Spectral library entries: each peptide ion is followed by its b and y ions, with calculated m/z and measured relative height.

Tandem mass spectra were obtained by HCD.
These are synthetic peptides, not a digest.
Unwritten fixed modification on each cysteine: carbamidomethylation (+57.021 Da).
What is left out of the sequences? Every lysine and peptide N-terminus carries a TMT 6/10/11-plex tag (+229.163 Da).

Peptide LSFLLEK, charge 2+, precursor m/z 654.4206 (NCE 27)
- 343.254 | 740 (b1)
- 376.276 | 1000 (y1)
- 430.286 | 240 (b2)
- 505.318 | 360 (y2)
- 577.355 | 340 (b3)
- 618.402 | 440 (y3)
- 690.439 | 360 (b4)
- 731.486 | 310 (y4)
- 803.523 | 320 (b5)
- 878.555 | 290 (y5)
- 932.565 | 380 (b6)
- 965.587 | 670 (y6)

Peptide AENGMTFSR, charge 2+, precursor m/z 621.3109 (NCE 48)
- 175.119 | 1000 (y1)
- 262.151 | 140 (y2)
- 301.207 | 330 (b1)
- 409.219 | 80 (y3)
- 430.250 | 350 (b2)
- 510.267 | 80 (y4)
- 544.293 | 280 (b3)
- 601.314 | 880 (b4)
- 698.329 | 60 (y6)
- 732.355 | 330 (b5)
- 812.372 | 110 (y7)
- 833.402 | 80 (b6)
- 941.415 | 40 (y8)

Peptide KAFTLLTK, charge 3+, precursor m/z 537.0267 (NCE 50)
- 294.218 | 570 (b1++)
- 329.736 | 670 (b2++)
- 376.276 | 670 (y1)
- 402.773 | 90 (y5++)
- 403.270 | 1000 (b3++)
- 453.794 | 770 (b4++)
- 477.323 | 810 (y2)
- 510.336 | 150 (b5++)
- 587.428 | 460 (b1)
- 590.407 | 450 (y3)
- 658.465 | 250 (b2)
- 703.492 | 150 (y4)
- 804.539 | 120 (y5)
- 805.534 | 300 (b3)
- 906.581 | 220 (b4)
- 951.608 | 40 (y6)
- 1019.665 | 60 (b5)
- 1022.645 | 20 (y7)